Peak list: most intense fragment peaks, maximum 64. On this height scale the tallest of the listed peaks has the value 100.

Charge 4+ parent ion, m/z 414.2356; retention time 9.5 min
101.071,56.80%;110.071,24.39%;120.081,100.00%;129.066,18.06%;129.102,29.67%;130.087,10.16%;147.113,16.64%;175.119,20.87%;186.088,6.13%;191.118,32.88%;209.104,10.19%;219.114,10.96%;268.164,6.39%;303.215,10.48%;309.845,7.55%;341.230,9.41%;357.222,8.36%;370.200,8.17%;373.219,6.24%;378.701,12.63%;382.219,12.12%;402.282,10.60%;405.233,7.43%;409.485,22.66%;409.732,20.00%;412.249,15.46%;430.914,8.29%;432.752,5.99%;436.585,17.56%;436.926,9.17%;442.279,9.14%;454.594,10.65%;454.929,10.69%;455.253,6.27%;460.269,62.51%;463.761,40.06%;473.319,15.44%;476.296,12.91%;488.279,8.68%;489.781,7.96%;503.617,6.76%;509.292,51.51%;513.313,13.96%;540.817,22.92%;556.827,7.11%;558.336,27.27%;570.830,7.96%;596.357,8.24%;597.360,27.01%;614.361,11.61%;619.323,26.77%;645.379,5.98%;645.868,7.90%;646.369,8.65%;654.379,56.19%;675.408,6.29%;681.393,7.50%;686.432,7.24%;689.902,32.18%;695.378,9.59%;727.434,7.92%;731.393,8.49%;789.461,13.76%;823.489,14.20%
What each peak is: 120.081 is Imm-F, 460.269 is y12^3, 101.071 is a2, 654.379 is y11^2, 509.292 is y13^3, 191.118 is int AF-CO, 689.902 is y12^2, 558.336 is y5, 597.360 is y10^2, 110.071 is Imm-H, 540.817 is y9^2, 175.119 is y1, 409.732 is parent-H2O^4, 129.066 is b2, 436.585 is y11^3, 412.249 is y7^2, 823.489 is y7, 476.296 is y8^2, 382.219 is y13^4, 219.114 is int AF, 646.369 is y11-NH3^2 13C, 645.868 is y11-NH3^2, 681.393 is y12-NH3^2, 686.432 is y6, 373.219 is y3, 186.088 is int AN, 645.379 is y11-H2O^2
Proposed sequence: GAFANLEKHKGKTPR
Confidence: 99%
Mods: none
Monoisotopic mass: 1652.9111 Da
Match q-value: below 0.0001
Precursor neutral mass: 1652.913 Da
Order taken from the database: G1-A2, G11-K12, T13-P14
Apparently also in the isolation window: RLATATIHNTTAVKR (4+, m/z 413.99): 303.215 is y2, 341.230 is b3, 402.282 is y3, 442.279 is b4, 473.319 is y4, 513.313 is b5, 614.361 is b6, 789.461 is y7

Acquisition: Source organism: Akkermansia muciniphila ATCC BAA-835. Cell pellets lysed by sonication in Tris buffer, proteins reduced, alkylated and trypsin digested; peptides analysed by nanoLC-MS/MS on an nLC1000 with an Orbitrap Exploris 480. Sample conditions: strain: MucT (ATCC BAA-835); material: cells; medium: basal medium; treatment: vehicle control; time: 21 h. The enzyme used for digestion was trypsin. Spectra from Orbitrap Exploris 480, fragmentation method HCD.